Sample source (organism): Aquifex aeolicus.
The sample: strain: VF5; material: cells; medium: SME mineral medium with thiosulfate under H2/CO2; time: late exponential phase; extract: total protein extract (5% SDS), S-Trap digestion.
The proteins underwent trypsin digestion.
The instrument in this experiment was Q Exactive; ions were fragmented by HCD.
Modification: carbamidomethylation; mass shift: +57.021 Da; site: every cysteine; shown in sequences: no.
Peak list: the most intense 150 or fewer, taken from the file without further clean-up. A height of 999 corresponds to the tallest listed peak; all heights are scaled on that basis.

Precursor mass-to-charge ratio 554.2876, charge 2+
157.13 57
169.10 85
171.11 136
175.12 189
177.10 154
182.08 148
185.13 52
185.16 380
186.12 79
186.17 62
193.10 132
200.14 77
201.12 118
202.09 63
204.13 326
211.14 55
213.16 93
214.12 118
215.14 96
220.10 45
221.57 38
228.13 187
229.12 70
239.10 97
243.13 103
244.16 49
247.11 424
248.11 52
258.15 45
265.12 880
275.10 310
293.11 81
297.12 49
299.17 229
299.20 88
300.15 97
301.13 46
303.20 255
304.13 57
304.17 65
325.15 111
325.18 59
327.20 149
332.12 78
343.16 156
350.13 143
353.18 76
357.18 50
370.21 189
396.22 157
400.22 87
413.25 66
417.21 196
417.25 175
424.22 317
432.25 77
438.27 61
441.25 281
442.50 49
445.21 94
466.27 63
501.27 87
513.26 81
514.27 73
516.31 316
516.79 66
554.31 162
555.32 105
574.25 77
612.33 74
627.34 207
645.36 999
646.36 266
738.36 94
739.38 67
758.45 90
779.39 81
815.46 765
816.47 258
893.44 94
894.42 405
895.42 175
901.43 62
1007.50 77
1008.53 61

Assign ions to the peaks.
204.13,y2 +GK
303.20,y3 +V
417.25,y4 +N
516.31,y5 +V
645.36,y6 +E
815.46,y8 +GI
293.11,b2 +EY
350.13,b3 +G
186.12,y2-H2O
400.22,y4-NH3
627.34,y6-H2O
275.10,b2-H2O
332.12,b3-H2O
445.21,b4-H2O
574.25,b5-H2O
265.12,a2
171.11,internal GI
201.12,internal EV-CO
214.12,internal VN
215.14,internal IE-CO
229.12,internal EV
243.13,internal IE
300.15,internal GIE
325.15,internal EVN-H2O
343.16,internal EVN
370.21,internal VNVG
646.36,y6 M+1
816.47,y8 M+1

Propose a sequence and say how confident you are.
EYGIEVNVGK (confidence 0.99)

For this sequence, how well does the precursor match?
Against the calculated m/z of 554.2877, the error is -0.1 ppm.

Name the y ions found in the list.
y2, y3, y4, y5, y6 and y8.

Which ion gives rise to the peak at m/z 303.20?
The signal at m/z 303.20 corresponds to y3, namely the last 3 residues (VGK), charge 1+.

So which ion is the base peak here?
Ion y6 is the peak at m/z 645.36: the last 6 residues (EVNVGK), charge 1+.